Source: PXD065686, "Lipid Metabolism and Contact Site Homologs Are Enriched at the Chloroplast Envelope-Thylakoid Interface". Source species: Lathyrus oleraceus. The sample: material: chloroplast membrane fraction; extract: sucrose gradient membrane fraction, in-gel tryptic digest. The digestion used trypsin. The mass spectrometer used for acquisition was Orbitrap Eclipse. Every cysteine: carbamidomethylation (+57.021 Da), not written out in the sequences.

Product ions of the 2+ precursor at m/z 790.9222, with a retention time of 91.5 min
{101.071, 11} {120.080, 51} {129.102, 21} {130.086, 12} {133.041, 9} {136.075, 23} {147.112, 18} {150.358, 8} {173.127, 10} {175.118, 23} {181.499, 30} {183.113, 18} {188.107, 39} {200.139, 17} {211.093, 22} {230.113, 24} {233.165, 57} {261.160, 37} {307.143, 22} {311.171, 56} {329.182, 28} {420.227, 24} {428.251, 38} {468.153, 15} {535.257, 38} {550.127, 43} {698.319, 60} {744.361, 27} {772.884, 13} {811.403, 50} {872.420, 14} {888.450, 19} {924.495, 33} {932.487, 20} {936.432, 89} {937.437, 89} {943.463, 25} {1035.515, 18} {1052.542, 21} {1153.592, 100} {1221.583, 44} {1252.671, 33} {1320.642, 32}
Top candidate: VTQVTQLLYDLCK [0.99]
Formula: C70H117N17O22S
Monoisotopic mass: 1579.8280 Da
Mass error: +1.2 ppm
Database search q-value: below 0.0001
Order not shown by the fragments: V1-Q3
Peaks accounted for: 101.071 -> imm(Q), 129.102 -> y1-18, 130.086 -> y1-17, 133.041 -> imm(C(cam)), 136.075 -> imm(Y), 147.112 -> y1, 173.127 -> a2, 183.113 -> b2-18, 230.113 -> internal TQ, 307.143 -> y2, 311.171 -> b3-18, 329.182 -> b3, 420.227 -> y3, 428.251 -> b4, 535.257 -> y4, 698.319 -> y5, 811.403 -> y6, 924.495 -> y7, 1035.515 -> y8-17, 1052.542 -> y8, 1153.592 -> y9, 1252.671 -> y10